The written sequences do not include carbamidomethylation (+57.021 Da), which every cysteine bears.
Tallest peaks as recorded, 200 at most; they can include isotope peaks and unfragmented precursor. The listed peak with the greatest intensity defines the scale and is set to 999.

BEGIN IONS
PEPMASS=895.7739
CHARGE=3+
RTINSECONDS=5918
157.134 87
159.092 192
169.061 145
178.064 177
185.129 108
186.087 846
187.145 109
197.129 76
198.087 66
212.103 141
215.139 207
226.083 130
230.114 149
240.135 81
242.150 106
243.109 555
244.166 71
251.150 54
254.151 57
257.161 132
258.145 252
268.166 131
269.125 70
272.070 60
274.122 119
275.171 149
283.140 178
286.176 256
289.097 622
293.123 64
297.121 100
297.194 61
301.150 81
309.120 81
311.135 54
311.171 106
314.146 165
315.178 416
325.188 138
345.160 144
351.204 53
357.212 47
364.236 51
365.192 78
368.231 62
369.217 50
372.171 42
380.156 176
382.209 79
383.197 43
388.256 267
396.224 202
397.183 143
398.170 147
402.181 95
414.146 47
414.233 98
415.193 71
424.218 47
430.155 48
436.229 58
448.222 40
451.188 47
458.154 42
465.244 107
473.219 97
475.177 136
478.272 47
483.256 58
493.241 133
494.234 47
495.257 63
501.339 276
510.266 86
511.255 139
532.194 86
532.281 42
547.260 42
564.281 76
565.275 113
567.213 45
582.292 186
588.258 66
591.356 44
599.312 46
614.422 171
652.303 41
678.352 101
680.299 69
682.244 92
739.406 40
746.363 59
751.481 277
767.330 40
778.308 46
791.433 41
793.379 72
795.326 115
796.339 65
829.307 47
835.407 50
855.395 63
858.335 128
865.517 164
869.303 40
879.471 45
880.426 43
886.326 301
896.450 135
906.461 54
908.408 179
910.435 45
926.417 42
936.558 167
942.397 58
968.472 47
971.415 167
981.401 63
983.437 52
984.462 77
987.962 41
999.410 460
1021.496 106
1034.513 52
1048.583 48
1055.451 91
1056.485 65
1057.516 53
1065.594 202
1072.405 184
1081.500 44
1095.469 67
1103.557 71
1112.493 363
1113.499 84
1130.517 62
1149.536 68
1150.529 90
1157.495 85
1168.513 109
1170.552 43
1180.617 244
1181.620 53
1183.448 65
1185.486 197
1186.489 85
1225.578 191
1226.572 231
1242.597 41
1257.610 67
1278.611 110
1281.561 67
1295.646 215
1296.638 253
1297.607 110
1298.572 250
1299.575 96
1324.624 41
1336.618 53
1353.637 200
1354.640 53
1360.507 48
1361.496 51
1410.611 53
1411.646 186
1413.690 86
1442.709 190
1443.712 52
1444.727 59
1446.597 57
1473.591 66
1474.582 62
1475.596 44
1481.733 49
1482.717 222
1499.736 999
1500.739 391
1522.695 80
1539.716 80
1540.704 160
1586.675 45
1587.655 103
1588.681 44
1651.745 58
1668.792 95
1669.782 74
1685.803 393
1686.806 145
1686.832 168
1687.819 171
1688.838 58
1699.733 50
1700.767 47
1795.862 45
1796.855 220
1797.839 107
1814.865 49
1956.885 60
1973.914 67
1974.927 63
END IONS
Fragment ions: 275.171: y(2), 388.256: y(3), 501.339: y(4), 614.422: y(5), 751.481: y(6), 865.517: y(7), 936.558: y(8), 1065.594: y(9), 1180.617: y(10), 1295.646: y(11), 1442.709: y(12), 1499.736: y(13), 1685.803: y(14), 1973.914: y(16), 186.087: b(2), 243.109: b(3), 314.146: b(4), 415.193: b(5), 599.312: b(7), 1149.536: b(21)^2+, 257.161: y(2)-18, 258.145: y(2)-17, 1048.583: y(9)-17, 1278.611: y(11)-17, 1481.733: y(13)-18, 1482.717: y(13)-17, 1668.792: y(14)-17, 1795.862: y(15)-18, 1796.855: y(15)-17, 1956.885: y(16)-17, 169.061: b(2)-17, 226.083: b(3)-17, 297.121: b(4)-17, 397.183: b(5)-18, 398.170: b(5)-17, 510.266: b(6)-18, 511.255: b(6)-17, 582.292: b(7)-17, 855.395: b(9)-17, 1225.578: b(12)-18, 1226.572: b(12)-17, 157.134: internal-LA-28, 185.129: internal-LA, 187.145: internal-TL-28, 197.129: internal-TL-18, 212.103: internal-GAT-18, 215.139: internal-TL, 230.114: internal-GAT, 242.150: internal-LQ, 251.150: internal-HL, 268.166: internal-ATL-18, 274.122: internal-IC, 286.176: internal-ATL, 289.097: internal-CQ, 301.150: internal-AGAT, 345.160: internal-AIC, 357.212: internal-ATLA, 364.236: internal-HLL, 365.192: internal-NHL, 402.181: internal-ICQ, 430.155: internal-DEAN, 436.229: internal-ANHL, 473.219: internal-AICQ, 475.177: internal-CQW, 532.194: internal-CQWG, 588.258: internal-ICQW, 159.092: imm. W, 1181.620: y(10) iso1, 1443.712: y(12) iso1, 1444.727: y(12) iso2, 1500.739: y(13) iso1, 1669.782: y(14)-17 iso1, 1686.806: y(14) iso1, 1687.819: y(14) iso2, 1974.927: y(16) iso1
Sequence: NAGATLAICQWGFDDEANHLLLQK (0.99)
Mods: only the fixed ones
Elemental formula: C118H181N33O37S
Precursor error: -0.7 ppm
Matched intensity: 53%
Bond coverage: 19 of 23
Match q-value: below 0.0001
Source protein: T-complex protein 1 subunit epsilon (g.34502, A0A1B6GHV6)
Protein positions: 295-318
Order taken from the database: N1-A2, L6-A7, C9-Q10, Q23-K24

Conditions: The study traces how sperm conjugation evolved across arthropods and uses comparative proteomics of spermatostyles (sperm conjugate structures) from true bugs to test for molecular convergence with beetles. Spermatostyles pooled from several males were prepared in two replicate samples per species, each split into four gel slices. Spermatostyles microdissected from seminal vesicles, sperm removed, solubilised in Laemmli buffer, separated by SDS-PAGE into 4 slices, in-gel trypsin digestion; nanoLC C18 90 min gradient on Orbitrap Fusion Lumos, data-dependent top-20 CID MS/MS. The sample: organism: Cuerna striata; material: spermatostyles (pooled from several males); extract: SDS-PAGE gel slice, in-gel tryptic digest; fraction: gel slice 3. Proteins were subjected to digestion with trypsin. Instrument used: Orbitrap Fusion Lumos.